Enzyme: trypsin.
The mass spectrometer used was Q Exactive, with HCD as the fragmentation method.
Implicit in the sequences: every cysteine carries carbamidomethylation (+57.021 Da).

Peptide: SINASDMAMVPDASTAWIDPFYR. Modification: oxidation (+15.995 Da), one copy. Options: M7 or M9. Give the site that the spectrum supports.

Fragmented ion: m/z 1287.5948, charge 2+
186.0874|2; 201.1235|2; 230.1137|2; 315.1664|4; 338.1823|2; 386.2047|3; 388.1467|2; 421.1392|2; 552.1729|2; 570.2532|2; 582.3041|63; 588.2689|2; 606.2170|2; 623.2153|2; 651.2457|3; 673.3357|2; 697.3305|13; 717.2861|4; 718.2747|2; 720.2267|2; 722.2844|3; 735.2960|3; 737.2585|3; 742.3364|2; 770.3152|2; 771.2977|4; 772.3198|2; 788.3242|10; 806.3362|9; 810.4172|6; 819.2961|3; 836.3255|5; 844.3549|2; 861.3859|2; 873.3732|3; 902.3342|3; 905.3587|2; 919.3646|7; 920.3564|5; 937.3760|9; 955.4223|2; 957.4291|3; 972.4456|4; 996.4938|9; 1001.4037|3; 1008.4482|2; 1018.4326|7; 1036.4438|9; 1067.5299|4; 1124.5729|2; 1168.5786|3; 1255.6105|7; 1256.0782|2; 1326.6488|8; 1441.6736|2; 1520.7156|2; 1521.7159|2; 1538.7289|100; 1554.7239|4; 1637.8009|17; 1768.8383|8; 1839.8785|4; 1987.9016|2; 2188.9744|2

Take b8 at 806.3362, y15 at 1768.8383 and y16 at 1839.8785: this evidence fits M7 and not M9. The modification resides on M7; written in full, SINASDM[Oxidation]AMVPDASTAWIDPFYR.

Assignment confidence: 0.90
Peak assignments:
internal NA	186.0874
b2	201.1235
b3	315.1664
y2	338.1823
b4	386.2047
internal NASD	388.1467
internal ASDM[Oxidation]	421.1392
b6-H2O	570.2532
y4	582.3041
b6	588.2689
y5	697.3305
b7-H2O	717.2861
b7-NH3	718.2747
b7	735.2960
b8-CH4SO	742.3364
b8-H2O	788.3242
b8	806.3362
y6	810.4172
b9-CH4SO	873.3732
b9-H2O	919.3646
b9-NH3	920.3564
b9	937.3760
b10-CH4SO	972.4456
y7	996.4938
a10	1008.4482
b10-H2O	1018.4326
b10	1036.4438
y8	1067.5299
y9	1168.5786
y10	1255.6105
y11	1326.6488
y12	1441.6736
y13-H2O	1520.7156
y13-H2O isotope	1521.7159
y13	1538.7289
y14	1637.8009
y15	1768.8383
y16	1839.8785
y19	2188.9744